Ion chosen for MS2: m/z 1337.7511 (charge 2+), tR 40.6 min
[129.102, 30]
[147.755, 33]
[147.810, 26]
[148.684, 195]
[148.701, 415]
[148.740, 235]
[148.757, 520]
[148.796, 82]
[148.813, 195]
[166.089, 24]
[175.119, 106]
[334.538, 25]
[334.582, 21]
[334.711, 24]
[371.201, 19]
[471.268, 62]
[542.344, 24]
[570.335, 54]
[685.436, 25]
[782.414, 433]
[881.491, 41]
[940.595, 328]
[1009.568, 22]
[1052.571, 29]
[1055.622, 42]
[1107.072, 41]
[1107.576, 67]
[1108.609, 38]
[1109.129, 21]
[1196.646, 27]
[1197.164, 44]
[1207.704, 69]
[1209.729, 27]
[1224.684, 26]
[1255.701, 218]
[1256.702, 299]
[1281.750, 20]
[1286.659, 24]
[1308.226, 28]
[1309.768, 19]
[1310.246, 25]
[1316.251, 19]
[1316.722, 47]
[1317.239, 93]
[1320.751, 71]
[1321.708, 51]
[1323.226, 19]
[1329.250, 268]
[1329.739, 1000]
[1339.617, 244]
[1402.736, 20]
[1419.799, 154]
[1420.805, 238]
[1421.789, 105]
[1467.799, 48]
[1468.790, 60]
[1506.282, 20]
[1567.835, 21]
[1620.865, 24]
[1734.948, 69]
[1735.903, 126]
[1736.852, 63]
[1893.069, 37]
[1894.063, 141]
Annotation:
175.119: y1 +R
685.436: y6
940.595: y9 +AAL
1055.622: y10 +D
1255.701: y12 +AE
1467.799: y14 +PD
1893.069: y18
471.268: b4
570.335: b5 +V
782.414: b7 +PD
881.491: b8 +V
1009.568: b9 +K
1207.704: b11 +VV
1419.799: b13 +PD
1108.609: b21 2+
371.201: y3-NH3
542.344: a5
1329.250: p-NH3 2+
1256.702: y12 isotope
1420.805: b13 isotope
1468.790: y14 isotope
Rank 1: NLSRVPDVKVVPDAEDAALLLANVR [99%]
PTMs: none
Elemental formula: C117H200N34O37
Precursor mass error: +2.3 ppm
Matched intensity: 37%
Bonds covered: 12 of 24
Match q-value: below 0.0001
Source protein: Uncharacterized protein (Amuc_0126, B2ULS6)
Location: 365-389
Observed mass: 2673.488 Da

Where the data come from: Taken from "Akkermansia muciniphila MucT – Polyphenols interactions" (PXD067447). Species: Akkermansia muciniphila ATCC BAA-835. The sample: strain: MucT (ATCC BAA-835); material: cells; medium: basal medium; treatment: vehicle control; time: 12 h. Proteins were digested with trypsin. Peptides were fragmented with HCD and the spectra were recorded on Orbitrap Exploris 480.